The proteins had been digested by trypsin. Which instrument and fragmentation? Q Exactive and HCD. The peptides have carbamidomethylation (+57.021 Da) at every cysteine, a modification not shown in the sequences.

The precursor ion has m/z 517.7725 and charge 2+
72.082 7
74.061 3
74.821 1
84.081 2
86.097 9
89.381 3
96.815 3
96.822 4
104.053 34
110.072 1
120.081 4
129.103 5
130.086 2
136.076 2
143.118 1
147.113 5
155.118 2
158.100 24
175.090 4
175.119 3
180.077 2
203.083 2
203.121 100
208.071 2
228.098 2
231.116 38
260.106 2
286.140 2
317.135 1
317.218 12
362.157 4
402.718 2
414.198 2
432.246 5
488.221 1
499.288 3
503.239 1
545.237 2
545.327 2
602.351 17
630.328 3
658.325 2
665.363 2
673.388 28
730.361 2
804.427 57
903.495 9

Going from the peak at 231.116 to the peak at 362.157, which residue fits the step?
The spacing comes out at 131.041. That corresponds to methionine (M), residue mass 131.040.

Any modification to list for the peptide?
No.

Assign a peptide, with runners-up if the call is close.
MVMAGLDGIK
ID confidence: 99%
Also possible: none in contention

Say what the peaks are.
- imm(V), 72.082
- imm(K-NH3), 84.081
- imm(L/I), 86.097
- imm(M), 104.053
- y1-H2O, 129.103
- y1-NH3, 130.086
- y1, 147.113
- MA-CO internal, 175.090
- MA internal, 203.083
- a2, 203.121
- b2, 231.116
- MAG internal, 260.106
- GLD internal, 286.140
- y3, 317.218
- b3, 362.157
- y8++, 402.718
- y4, 432.246
- y5, 545.327
- y6, 602.351
- y7, 673.388
- y8, 804.427
- y9, 903.495

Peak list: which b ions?
b2 and b3.

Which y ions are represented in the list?
y1, y3, y4, y5, y6, y7, y8 and y9.